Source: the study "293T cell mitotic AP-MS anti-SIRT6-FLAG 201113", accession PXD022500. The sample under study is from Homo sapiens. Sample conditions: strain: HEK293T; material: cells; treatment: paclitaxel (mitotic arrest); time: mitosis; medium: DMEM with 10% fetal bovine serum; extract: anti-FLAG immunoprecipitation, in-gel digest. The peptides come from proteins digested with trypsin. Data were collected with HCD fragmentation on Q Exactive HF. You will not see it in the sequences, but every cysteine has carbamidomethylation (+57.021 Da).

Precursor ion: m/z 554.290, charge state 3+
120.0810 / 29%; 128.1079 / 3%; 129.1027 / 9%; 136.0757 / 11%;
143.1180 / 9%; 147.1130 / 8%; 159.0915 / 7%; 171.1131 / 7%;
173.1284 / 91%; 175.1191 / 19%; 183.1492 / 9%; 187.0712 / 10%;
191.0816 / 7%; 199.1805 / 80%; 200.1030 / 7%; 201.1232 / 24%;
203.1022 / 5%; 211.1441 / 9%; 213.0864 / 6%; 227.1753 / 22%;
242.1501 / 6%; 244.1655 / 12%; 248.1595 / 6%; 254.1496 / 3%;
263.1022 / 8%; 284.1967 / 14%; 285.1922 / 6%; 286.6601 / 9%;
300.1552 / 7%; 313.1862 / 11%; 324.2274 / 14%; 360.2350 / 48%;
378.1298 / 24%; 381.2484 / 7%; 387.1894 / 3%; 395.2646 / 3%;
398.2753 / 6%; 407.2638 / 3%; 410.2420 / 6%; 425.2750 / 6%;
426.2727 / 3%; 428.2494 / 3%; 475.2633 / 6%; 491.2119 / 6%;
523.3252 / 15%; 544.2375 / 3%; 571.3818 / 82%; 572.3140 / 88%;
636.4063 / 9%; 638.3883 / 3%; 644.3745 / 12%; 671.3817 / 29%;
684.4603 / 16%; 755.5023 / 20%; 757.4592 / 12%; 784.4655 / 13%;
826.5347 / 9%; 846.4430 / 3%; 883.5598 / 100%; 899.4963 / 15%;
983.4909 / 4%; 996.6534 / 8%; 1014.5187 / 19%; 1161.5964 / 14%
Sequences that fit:
  SLEGIFDDIVPDGKR, confident
Modified residues: none | Monoisotopic mass: 1659.8468 Da | Explained intensity: 42% | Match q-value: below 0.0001 | Source protein: Rho guanine nucleotide exchange factor TIAM1 (TIAM1, Q13009) | Residues: 726-740 | Protein's organism: Homo sapiens | Order not shown by the fragments: S1-L2, E3-G4, G13-K14
Fragment matches: {"120.0810": "immonium F", "173.1284": "a2", "175.1191": "y1", "201.1232": "b2", "286.6601": "y5^2", "300.1552": "int LEG", "360.2350": "y3", "378.1298": "int FDD", "387.1894": "b4", "475.2633": "y4", "491.2119": "int IFDD", "572.3140": "y5", "671.3817": "y6", "784.4655": "y7", "899.4963": "y8", "1014.5187": "y9", "1161.5964": "y10"}